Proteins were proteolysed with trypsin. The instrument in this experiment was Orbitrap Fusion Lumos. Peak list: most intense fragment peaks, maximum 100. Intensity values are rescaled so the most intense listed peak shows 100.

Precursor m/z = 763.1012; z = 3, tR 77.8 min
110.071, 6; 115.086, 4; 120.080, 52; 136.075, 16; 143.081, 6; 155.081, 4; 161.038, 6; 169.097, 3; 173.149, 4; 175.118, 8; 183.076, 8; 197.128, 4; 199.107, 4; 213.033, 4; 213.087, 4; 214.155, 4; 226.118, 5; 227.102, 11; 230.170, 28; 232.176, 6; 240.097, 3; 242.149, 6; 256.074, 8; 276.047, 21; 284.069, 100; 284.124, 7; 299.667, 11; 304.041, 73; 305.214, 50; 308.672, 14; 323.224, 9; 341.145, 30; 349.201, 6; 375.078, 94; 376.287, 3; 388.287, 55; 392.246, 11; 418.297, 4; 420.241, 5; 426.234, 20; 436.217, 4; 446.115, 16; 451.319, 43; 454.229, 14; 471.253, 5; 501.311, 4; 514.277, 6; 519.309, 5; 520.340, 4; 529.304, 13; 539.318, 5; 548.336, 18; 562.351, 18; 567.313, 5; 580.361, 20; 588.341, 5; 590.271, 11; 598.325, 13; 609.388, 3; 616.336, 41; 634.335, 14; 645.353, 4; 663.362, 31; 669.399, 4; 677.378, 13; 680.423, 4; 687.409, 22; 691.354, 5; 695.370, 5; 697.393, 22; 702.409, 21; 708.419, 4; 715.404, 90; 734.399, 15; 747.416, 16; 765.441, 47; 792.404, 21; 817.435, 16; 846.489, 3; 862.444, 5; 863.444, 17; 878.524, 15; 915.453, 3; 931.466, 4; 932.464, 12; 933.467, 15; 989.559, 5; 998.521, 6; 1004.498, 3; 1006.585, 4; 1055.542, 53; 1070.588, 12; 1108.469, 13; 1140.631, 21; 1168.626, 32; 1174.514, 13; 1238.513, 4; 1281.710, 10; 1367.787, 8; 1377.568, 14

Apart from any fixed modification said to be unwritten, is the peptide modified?
Yes. What should be reported: a TMTpro tag on the N-terminus and a TMTpro tag on K16.

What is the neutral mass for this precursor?
2286.282 Da; that is (m/z − 1.00728) times 3.

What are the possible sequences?
(+304.21)-SHSVPEGGLLQIGQEK(+304.21) - 99%

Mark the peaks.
[(110.071, "Imm-H"), (284.124, "internal PEG"), (299.667, "b3-H2O(2+)"), (305.214, "tag ion"), (308.672, "b3(2+)"), (341.145, "internal PEGG"), (349.201, "b4-H2O(2+)"), (392.246, "b1"), (451.319, "y1"), (454.229, "internal PEGGL"), (471.253, "b6(2+)"), (501.311, "a2"), (529.304, "b2"), (562.351, "y2-H2O"), (567.313, "internal PEGGLL"), (580.361, "y2"), (588.341, "a3"), (598.325, "b3-H2O"), (616.336, "b3"), (687.409, "a4"), (697.393, "b4-H2O"), (708.419, "y3"), (715.404, "b4"), (765.441, "y4"), (878.524, "y5"), (989.559, "y6-NH3"), (998.521, "b7"), (1006.585, "y6"), (1055.542, "b8"), (1140.631, "a9"), (1168.626, "b9"), (1281.710, "b10")]

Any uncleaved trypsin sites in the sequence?
It has none.

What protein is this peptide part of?
Pentraxin-related protein PTX3 (Ptx3, P48759), residues 299 to 314.

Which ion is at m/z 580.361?
m/z 580.361 is labelled y2, which refers to the last 2 residues (EK), charge 1+.

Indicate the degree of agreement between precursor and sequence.
The deviation from the calculated m/z of 763.1016 is -0.5 ppm.